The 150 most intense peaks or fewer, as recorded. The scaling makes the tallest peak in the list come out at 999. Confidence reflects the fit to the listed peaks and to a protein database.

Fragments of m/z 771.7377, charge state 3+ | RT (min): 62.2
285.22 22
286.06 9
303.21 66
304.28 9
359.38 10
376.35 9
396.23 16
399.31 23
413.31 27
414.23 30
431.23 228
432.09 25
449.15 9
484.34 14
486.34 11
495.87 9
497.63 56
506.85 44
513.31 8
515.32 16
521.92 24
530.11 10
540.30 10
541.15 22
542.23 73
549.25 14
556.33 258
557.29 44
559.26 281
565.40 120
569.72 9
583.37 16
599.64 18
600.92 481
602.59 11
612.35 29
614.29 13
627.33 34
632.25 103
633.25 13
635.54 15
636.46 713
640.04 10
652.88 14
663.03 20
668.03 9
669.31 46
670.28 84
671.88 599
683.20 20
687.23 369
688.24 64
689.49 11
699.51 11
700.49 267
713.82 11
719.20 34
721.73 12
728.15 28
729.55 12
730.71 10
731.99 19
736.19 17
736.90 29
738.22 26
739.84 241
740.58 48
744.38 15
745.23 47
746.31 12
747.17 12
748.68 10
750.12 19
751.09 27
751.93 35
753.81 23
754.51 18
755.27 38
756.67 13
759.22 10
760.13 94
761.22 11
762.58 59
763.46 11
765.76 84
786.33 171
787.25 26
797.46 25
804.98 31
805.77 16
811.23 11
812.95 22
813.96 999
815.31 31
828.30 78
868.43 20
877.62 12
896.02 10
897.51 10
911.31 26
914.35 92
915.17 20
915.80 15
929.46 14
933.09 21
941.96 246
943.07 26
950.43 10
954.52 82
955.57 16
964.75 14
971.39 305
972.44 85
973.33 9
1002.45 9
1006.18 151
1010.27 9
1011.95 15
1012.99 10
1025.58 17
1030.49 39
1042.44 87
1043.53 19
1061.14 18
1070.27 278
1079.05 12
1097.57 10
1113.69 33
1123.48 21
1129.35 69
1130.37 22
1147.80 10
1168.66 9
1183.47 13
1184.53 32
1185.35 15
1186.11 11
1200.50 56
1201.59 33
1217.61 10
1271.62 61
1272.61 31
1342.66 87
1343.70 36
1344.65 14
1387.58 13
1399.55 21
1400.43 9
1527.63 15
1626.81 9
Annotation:
- 303.21: y2 +QR
- 431.23: y3 +Q
- 559.26: y4 +Q
- 687.23: y5 +Q
- 786.33: y6 +V
- 914.35: y7 +Q
- 971.39: y8 +G
- 1042.44: y9 +A
- 1184.53: y11 +AA
- 632.25: b4
- 828.30: b6 +PV
- 1030.49: b8 +TT
- 565.40: b9++ +V
- 1200.50: b10 +A
- 600.92: b10++
- 1271.62: b11 +A
- 636.46: b11++
- 1342.66: b12 +A
- 671.88: b12++
- 1399.55: b13 +G
- 700.49: b13++
- 813.96: b15++ +QV
- 941.96: b17++ +QQ
- 1006.18: b18++ +Q
- 1070.27: b19++ +Q
- 542.23: y4-NH3
- 669.31: y5-H2O
- 670.28: y5-NH3
- 627.33: b11-H2O++
- 755.27: b14-H2O++
- 804.98: b15-H2O++
- 765.76: precursor-H2O+++
- 432.09: y3 isotope
- 633.25: b4 isotope
- 688.24: y5 isotope
- 787.25: y6 isotope
- 915.17: y7 isotope
- 972.44: y8 isotope
- 1043.53: y9 isotope
- 1185.35: y11 isotope
- 1201.59: b10 isotope
- 1272.61: b11 isotope
- 1343.70: b12 isotope
- 1400.43: b13 isotope
Top hit: [TMT6plex]-EDSAPVTTVAAAGQVQQQQR (confident)
Mods: a TMT 6/10/11-plex tag on the N-terminus
Elemental formula: C93[13C]4H162N29[15N]O35
Precursor mass error: -0.5 ppm
Matched intensity: 72%
Backbone bonds with an ion: 14 of 19
Protein match: Protein phosphatase 1 regulatory subunit 14C (Ppp1r14c, Q8R4S0)
Position in protein: 45-64
Organism: Mus musculus
Neutral mass: 2312.191 Da
Residues whose order the peaks leave open: E1-A4, P5-V6

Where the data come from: Source species: Mus musculus. The proteins had been digested by trypsin. The fragmentation method was CID. Fragments were measured at unit resolution, so match them within 0.5 m/z.